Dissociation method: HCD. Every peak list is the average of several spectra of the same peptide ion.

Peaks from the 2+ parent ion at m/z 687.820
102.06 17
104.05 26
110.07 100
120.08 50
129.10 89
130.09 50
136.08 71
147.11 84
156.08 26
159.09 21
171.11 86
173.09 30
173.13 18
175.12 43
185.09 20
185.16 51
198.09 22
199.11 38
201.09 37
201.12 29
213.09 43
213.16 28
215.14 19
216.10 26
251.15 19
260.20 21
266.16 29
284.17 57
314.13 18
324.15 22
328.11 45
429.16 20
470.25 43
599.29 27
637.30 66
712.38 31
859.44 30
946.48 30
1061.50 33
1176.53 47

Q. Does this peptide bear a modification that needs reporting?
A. No reportable modification.

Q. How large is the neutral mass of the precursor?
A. 1373.625 Da [(m/z − 1.00728) × 2].

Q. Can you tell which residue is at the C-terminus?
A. Lysine [K].

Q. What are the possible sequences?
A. TPDDSFLEWHK (confidence 0.99)

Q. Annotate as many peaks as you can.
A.
* 147.11 = y1
* 284.17 = y2
* 470.25 = y3
* 599.29 = y4
* 712.38 = y5
* 859.44 = y6
* 946.48 = y7
* 1061.50 = y8
* 1176.53 = y9
* 637.30 = y10^2+
* 199.11 = b2
* 314.13 = b3
* 429.16 = b4
* 129.10 = y1-H2O
* 130.09 = y1-NH3
* 266.16 = y2-H2O
* 171.11 = a2
* 185.09 = int(PD-CO)
* 213.09 = int(PD)
* 324.15 = int(WH)
* 328.11 = int(PDD)
* 102.06 = imm E
* 110.07 = imm H
* 120.08 = imm F
* 159.09 = imm W

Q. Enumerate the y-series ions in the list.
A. y1, y2, y3, y4, y5, y6, y7, y8, y9 and y10.

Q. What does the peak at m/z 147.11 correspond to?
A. The peak at m/z 147.11 belongs to y1, i.e. the last residue (K), charge 1+.

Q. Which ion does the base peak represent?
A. The identity of the m/z 110.07 peak is imm H: the immonium ion of histidine.

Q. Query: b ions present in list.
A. b2, b3 and b4.